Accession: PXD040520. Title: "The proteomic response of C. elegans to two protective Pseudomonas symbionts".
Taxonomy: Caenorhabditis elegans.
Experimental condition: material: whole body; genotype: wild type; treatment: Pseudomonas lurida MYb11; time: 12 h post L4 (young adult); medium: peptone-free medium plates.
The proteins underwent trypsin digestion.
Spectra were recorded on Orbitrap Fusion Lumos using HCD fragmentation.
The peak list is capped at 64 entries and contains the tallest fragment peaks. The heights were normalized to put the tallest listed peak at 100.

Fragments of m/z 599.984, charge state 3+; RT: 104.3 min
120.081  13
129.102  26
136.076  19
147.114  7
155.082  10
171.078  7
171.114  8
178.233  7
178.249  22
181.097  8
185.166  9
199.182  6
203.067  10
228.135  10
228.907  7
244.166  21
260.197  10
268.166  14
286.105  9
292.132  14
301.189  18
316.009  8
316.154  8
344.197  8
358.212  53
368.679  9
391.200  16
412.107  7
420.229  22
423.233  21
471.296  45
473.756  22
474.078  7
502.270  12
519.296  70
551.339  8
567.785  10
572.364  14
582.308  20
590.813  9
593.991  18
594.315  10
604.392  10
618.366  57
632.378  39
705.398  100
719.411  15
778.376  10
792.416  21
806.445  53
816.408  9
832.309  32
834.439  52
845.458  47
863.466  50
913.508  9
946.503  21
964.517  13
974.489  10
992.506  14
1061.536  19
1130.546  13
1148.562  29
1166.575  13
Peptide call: KYQVISDTGTSFLGGPK
Match confidence: 99%
Other candidates: none in contention
Modified residues: none
Theoretical neutral mass: 1796.9309 Da
Share of listed intensity explained: 77%
Backbone bonds with an ion: 14 of 16
Observed mass: 1796.930 Da
Labelled peaks: {"y1 +K": 147.114, "y2 +P": 244.166, "y3 +G": 301.189, "y4 +G": 358.212, "y5 +L": 471.296, "y6 +F": 618.366, "y7 +S": 705.398, "y8 +T": 806.445, "y9 +G": 863.466, "y10 +T": 964.517, "y12 +SD": 1166.575, "b3 +KYQ": 420.229, "b4 +V": 519.296, "b5 +I": 632.378, "b6 +S": 719.411, "b7 +D": 834.439, "b9 +TG": 992.506, "y1-H2O": 129.102, "y7-H2O(2+)": 344.197, "y9-H2O": 845.458, "y9-H2O(2+)": 423.233, "y10-H2O": 946.503, "y10-H2O(2+)": 473.756, "y11-H2O": 1061.536, "y12-H2O": 1148.562, "b4-NH3": 502.270, "b9-H2O": 974.489, "precursor-H2O(3+)": 593.991, "precursor-NH3(3+)": 594.315, "int GP": 155.082, "int LG": 171.114, "int SD": 203.067, "int QV": 228.135, "int YQ": 292.132, "int ISD": 316.154, "int YQV": 391.200, "F immonium": 120.081, "Y immonium": 136.076}